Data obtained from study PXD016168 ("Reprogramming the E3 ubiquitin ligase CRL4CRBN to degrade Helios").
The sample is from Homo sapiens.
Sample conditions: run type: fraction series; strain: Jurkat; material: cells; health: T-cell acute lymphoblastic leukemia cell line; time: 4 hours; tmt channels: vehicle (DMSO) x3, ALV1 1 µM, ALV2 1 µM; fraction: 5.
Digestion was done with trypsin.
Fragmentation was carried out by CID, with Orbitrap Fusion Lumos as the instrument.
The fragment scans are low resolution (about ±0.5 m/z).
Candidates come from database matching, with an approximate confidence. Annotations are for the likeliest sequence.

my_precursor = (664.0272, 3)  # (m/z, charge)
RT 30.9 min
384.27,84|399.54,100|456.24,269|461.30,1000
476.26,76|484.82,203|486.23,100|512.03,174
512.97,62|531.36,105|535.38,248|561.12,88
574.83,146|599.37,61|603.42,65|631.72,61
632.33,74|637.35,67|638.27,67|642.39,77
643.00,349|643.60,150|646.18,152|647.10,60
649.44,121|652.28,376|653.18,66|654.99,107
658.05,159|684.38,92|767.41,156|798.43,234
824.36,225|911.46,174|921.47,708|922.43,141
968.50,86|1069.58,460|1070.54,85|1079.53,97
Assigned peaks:
m/z 486.23: y4
m/z 599.37: y5 +L
m/z 767.41: y7 +PA
m/z 384.27: y7(2+)
m/z 824.36: y8 +G
m/z 921.47: y9 +P
m/z 461.30: y9(2+)
m/z 512.03: y10(2+) +T
m/z 1079.53: y11 +G
m/z 684.38: b4
m/z 798.43: b5 +N
m/z 911.46: b6 +L
m/z 456.24: b6(2+)
m/z 968.50: b7 +G
m/z 484.82: b7(2+)
m/z 1069.58: b8 +T
m/z 535.38: b8(2+)
m/z 531.36: y11-H2O(2+)
m/z 574.83: b9-H2O(2+)
m/z 603.42: b10-H2O(2+)
m/z 658.05: parent-H2O(3+)
m/z 922.43: y9 isotope
m/z 1070.54: b8 isotope
ID: [+229.1629]-PQTQNLGTPGPALSHSR (confidence 0.99)
Elemental formula: C82[13C]4H141N26[15N]O27
Monoisotopic mass: 1989.0595 Da
Precursor mass error: +0.1 ppm
Cleavages seen: 9 of 16
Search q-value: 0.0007
Protein match: Vinexin (SORBS3, O60504)
Taxon: Homo sapiens
Measured neutral mass: 1989.060 Da
Order not shown by the fragments: P1-Q4, P11-A12, S14-R17